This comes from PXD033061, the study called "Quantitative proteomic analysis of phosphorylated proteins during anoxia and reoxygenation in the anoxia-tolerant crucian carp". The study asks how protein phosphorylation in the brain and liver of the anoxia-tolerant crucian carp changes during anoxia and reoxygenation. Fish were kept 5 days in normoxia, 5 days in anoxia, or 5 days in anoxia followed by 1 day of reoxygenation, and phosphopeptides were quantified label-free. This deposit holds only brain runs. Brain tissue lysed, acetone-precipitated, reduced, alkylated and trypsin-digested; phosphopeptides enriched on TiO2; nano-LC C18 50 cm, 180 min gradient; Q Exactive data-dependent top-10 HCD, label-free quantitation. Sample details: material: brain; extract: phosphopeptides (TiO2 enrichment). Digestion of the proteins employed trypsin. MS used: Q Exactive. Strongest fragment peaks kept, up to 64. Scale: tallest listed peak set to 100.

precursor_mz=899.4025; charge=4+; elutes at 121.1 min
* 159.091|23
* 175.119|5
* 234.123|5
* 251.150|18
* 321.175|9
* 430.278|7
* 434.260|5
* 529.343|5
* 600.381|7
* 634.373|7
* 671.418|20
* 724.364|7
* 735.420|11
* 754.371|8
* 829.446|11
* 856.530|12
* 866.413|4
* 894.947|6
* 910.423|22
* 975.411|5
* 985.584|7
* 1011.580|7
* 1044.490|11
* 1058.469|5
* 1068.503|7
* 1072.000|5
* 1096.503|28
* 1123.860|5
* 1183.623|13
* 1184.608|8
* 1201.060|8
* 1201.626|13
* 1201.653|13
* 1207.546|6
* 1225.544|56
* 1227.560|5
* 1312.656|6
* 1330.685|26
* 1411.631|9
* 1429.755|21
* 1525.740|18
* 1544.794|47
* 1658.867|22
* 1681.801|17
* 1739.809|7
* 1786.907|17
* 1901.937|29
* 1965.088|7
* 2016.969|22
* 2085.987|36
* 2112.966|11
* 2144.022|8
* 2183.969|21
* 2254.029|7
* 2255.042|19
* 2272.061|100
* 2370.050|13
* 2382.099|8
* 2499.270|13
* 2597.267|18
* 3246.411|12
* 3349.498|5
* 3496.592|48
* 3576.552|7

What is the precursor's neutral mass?
It is 3593.581 Da, since (m/z − 1.00728) × 4 gives that value.

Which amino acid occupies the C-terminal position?
Arginine (R).

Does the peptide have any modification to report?
Yes. Present: phosphorylation on S12.

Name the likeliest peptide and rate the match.
LHKTEDGEWEWS[+79.9663]DDELDVESEEGKAAVAALR [0.99]

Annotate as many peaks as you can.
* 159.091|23 [imm W]
* 175.119|5 [y1]
* 234.123|5 [unknown]
* 251.150|18 [b2]
* 321.175|9 [unknown]
* 430.278|7 [y4]
* 434.260|5 [unknown]
* 529.343|5 [y5]
* 600.381|7 [y6]
* 634.373|7 [unknown]
* 671.418|20 [y7]
* 724.364|7 [b6]
* 735.420|11 [unknown]
* 754.371|8 [unknown]
* 829.446|11 [y16(2+)]
* 856.530|12 [y9]
* 866.413|4 [unknown]
* 894.947|6 [unknown]
* 910.423|22 [b8]
* 975.411|5 [b24(3+)]
* 985.584|7 [y10]
* 1011.580|7 [unknown]
* 1044.490|11 [unknown]
* 1058.469|5 [unknown]
* 1068.503|7 [a9]
* 1072.000|5 [unknown]
* 1096.503|28 [b9]
* 1123.860|5 [unknown]
* 1183.623|13 [y12-H2O]
* 1184.608|8 [y12-NH3]
* 1201.060|8 [y22-H3PO4(2+)]
* 1201.626|13 [unknown]
* 1201.653|13 [y12]
* 1207.546|6 [b10-H2O]
* 1225.544|56 [b10]
* 1227.560|5 [unknown]
* 1312.656|6 [unknown]
* 1330.685|26 [y13]
* 1411.631|9 [b11]
* 1429.755|21 [y14]
* 1525.740|18 [unknown]
* 1544.794|47 [y15]
* 1658.867|22 [unknown]
* 1681.801|17 [unknown]
* 1739.809|7 [unknown]
* 1786.907|17 [y17]
* 1901.937|29 [y18]
* 1965.088|7 [unknown]
* 2016.969|22 [y19]
* 2085.987|36 [y20-H3PO4]
* 2112.966|11 [unknown]
* 2144.022|8 [unknown]
* 2183.969|21 [y20]
* 2254.029|7 [unknown]
* 2255.042|19 [unknown]
* 2272.061|100 [y21-H3PO4]
* 2370.050|13 [y21]
* 2382.099|8 [unknown]
* 2499.270|13 [unknown]
* 2597.267|18 [unknown]
* 3246.411|12 [unknown]
* 3349.498|5 [unknown]
* 3496.592|48 [unknown]
* 3576.552|7 [unknown]

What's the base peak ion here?
Peak at m/z 2272.061, assigned y21-H3PO4: the last 21 residues (WSDDELDVESEEGKAAVAALR), charge 1+ after loss of phosphoric acid.

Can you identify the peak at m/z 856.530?
At m/z 856.530: y9, corresponding to the last 9 residues (GKAAVAALR), charge 1+.